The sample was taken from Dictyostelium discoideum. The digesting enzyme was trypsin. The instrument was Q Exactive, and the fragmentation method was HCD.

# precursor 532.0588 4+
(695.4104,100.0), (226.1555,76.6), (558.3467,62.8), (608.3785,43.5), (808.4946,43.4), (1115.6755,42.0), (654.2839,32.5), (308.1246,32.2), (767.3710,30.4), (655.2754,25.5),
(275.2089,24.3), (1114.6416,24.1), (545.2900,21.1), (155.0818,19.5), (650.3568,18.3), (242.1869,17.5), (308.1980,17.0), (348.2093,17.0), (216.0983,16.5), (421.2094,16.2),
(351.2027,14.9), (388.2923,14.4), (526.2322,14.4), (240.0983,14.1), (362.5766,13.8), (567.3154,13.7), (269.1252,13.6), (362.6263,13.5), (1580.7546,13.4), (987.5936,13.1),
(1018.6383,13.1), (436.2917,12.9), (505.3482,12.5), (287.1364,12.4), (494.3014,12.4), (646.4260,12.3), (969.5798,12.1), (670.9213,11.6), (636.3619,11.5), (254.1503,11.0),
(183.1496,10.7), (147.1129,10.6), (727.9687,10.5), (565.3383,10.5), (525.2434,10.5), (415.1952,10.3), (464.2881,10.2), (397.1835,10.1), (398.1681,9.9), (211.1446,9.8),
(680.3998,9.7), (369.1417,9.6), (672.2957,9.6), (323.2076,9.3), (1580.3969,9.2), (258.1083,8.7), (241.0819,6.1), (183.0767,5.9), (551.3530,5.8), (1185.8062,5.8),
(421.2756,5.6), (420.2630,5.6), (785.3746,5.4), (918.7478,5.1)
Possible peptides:
* QASQQELPKPPILSGYLKK - 0.99
Mods: none; Molecular formula: C97H161N25O28; Calculated mass: 2124.1943 Da; Precursor error: +5.5 ppm; Bond coverage: 13 of 18; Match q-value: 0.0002; Source protein: PH domain-containing protein DDB_G0275795 (DDB_G0275795, Q1ZXL0); Position in protein: 115-133; Taxon: Dictyostelium discoideum; Order not fixed by the main ion series: Q1-S3, Q5-E6, P8-K9, P11-I12
Peaks accounted for: y6 (695.4104), internal PK (226.1555), y10++ (558.3467), y5 (608.3785), y7 (808.4946), y10 (1115.6755), b6-H2O (654.2839), internal SGY (308.1246), b7-H2O (767.3710), b6-NH3 (655.2754), y2 (275.2089), b10-H2O++ (545.2900), b12-H2O++ (650.3568), internal LK (242.1869), internal PPI (308.1980), y6++ (348.2093), internal SQ (216.0983), internal LSGY (421.2094), y3 (388.2923), b5-NH3 (526.2322), internal QE-H2O (240.0983), b3-H2O (269.1252), y9 (1018.6383), internal LPKP (436.2917), b3 (287.1364), internal PKPPIL (646.4260), y12++ (670.9213), internal LP-CO (183.1496), y1 (147.1129), internal PPILSG (565.3383), b5-H2O (525.2434), b4 (415.1952), b4-H2O (397.1835), b4-NH3 (398.1681), internal LP (211.1446), b6 (672.2957), internal PKP (323.2076), internal QE (258.1083), b2-NH3 (183.0767), y4 (551.3530), internal PKPP (420.2630), b7 (785.3746)